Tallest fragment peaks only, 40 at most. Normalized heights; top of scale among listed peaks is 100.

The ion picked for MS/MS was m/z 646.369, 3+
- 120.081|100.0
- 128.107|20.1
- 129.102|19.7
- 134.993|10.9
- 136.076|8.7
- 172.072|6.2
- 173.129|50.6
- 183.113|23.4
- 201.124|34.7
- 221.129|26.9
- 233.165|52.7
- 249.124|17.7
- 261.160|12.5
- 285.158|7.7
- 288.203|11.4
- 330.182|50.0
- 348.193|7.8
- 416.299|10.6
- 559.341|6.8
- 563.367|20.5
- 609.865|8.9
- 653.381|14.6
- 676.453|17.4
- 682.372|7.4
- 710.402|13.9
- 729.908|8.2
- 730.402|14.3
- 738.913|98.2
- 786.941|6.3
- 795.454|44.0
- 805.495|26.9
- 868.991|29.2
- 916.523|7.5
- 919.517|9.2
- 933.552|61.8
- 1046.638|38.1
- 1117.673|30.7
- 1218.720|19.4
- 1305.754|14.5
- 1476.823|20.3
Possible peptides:
#1 VTFIGNSTAIQELFKRI, probability 0.99
Backbone bonds with an ion: 15 of 16
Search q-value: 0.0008
Taxon: Homo sapiens
Observed mass: 1936.085 Da
Residues whose order the peaks leave open: R16-I17
Marked peaks:
Imm-F	120.081
y13(2+)	738.913
y7	933.552
FI-CO internal	233.165
a2	173.129
b3-H2O	330.182
y14(2+)	795.454
y8	1046.638
b2	201.124
y9	1117.673
y15(2+)	868.991
TF-CO internal	221.129
y6	805.495
b2-H2O	183.113
y4	563.367
y13	1476.823
y10	1218.720
TF internal	249.124
y5	676.453
y11(2+)	653.381
y11	1305.754
y13-NH3(2+)	730.402
y12(2+)	710.402
FI internal	261.160
y2	288.203
y3	416.299
y16(2+)	919.517
y10(2+)	609.865
y13-H2O(2+)	729.908
b3	348.193
IGN internal	285.158
y7-NH3	916.523
y9(2+)	559.341
y14-NH3(2+)	786.941
GN internal	172.072

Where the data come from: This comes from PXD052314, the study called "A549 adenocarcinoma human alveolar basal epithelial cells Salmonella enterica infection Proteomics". Species in the dataset: Escherichia coli and Homo sapiens. These are peptides measured without any protease digest. Instrument: Orbitrap Exploris 480, HCD.